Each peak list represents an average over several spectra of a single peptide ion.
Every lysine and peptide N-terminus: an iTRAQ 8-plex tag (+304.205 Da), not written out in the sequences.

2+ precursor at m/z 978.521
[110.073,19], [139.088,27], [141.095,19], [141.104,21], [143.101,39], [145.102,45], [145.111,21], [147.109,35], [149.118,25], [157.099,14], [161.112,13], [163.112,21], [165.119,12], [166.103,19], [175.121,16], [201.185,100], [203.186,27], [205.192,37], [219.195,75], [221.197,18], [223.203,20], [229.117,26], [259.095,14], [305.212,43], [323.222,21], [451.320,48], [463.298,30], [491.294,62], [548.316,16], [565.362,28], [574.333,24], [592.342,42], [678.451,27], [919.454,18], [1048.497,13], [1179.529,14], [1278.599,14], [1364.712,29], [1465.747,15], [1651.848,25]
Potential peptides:
* WTPDDEMVLNK 99%
Modifications: only the fixed ones
Chemical formula: C73[13C]14H138N20[15N]2O26S
Theoretical neutral mass: 1955.0284 Da
Intensity explained: 36%
Backbone bonds with an ion: 8 of 10
Protein match: GTPase Era (era, P06616)
Position in protein: 101-111
Species: Escherichia coli
Residues whose order the peaks leave open: P3-D5
Peak assignments: 491.294 b1 | 451.320 y1 | 305.212 whole tag | 592.342 b2 | 463.298 a1 | 1364.712 y9 | 565.362 y2 | 678.451 y3 | 574.333 b2-H2O | 919.454 b5 | 1465.747 y10 | 1278.599 b8 | 1179.529 b7 | 1048.497 b6

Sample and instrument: The origin of the sample is Escherichia coli. MS/MS fragmentation: HCD.